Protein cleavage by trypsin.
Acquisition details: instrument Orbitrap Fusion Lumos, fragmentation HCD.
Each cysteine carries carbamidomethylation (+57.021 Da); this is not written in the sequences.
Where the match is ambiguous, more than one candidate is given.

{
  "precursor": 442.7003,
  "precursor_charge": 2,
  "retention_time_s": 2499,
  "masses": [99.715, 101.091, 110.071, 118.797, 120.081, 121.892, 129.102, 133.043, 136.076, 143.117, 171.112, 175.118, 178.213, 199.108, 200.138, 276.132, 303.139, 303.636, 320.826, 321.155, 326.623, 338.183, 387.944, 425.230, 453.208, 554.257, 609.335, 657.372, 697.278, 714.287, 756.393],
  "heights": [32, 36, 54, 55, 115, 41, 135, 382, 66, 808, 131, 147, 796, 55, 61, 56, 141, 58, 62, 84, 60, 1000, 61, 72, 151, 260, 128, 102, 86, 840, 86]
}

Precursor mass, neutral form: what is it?
Neutral mass: 883.386 Da; formula: (m/z − 1.00728) × 2.

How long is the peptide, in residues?
7 residues.

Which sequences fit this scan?
GLCTDYR (prob. 0.99)

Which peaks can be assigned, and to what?
133.043  imm C(cam)
136.076  imm Y
143.117  a2
171.112  b2
175.118  y1
321.155  y2-NH3
338.183  y2
453.208  y3
554.257  y4
714.287  y5